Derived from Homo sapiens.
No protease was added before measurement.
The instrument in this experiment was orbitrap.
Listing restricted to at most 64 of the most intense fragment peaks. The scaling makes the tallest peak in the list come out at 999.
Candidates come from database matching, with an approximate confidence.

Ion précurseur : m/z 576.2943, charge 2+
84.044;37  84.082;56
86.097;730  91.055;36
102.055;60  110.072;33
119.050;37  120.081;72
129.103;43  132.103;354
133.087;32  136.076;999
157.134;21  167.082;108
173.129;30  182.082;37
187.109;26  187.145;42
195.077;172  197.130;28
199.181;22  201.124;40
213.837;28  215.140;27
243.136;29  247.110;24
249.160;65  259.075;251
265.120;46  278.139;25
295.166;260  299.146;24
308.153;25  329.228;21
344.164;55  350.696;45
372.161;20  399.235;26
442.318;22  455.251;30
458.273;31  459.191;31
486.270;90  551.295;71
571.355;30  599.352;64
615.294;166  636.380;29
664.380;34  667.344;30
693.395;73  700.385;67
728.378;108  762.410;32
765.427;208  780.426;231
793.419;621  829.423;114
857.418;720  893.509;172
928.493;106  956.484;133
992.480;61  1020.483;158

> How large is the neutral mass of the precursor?
The expression (m/z − 1.00728) × 2 evaluates to 1150.574 Da.

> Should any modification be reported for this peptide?
Yes, it is modified: cyclisation to pyroglutamate on the N-terminus and oxidation on M2.

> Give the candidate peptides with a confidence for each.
{"(-17.03)-QM(+15.99)ISRIEYI": "99%"}

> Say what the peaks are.
m/z 84.04: a1
m/z 86.10: L/I immonium
m/z 102.06: E immonium
m/z 132.10: y1
m/z 136.08: Y immonium
m/z 173.13: internal-IS-CO
m/z 195.08: b2-CH4SO
m/z 201.12: internal-IS
m/z 215.14: internal-IE-CO
m/z 243.14: internal-IE
m/z 259.08: b2
m/z 295.17: y2
m/z 299.15: b5-H2O++
m/z 308.15: b5++
m/z 344.16: a3
m/z 372.16: b3
m/z 399.24: internal-RIE
m/z 459.19: b4
m/z 486.27: internal-SRIE
m/z 551.30: b5-CH4SO
m/z 615.29: b5
m/z 664.38: b6-CH4SO
m/z 693.40: y5
m/z 700.39: a6
m/z 728.38: b6
m/z 762.41: y6-H2O
m/z 780.43: y6
m/z 793.42: b7-CH4SO
m/z 829.42: a7
m/z 857.42: b7
m/z 893.51: y7
m/z 956.48: b8-CH4SO
m/z 1020.48: b8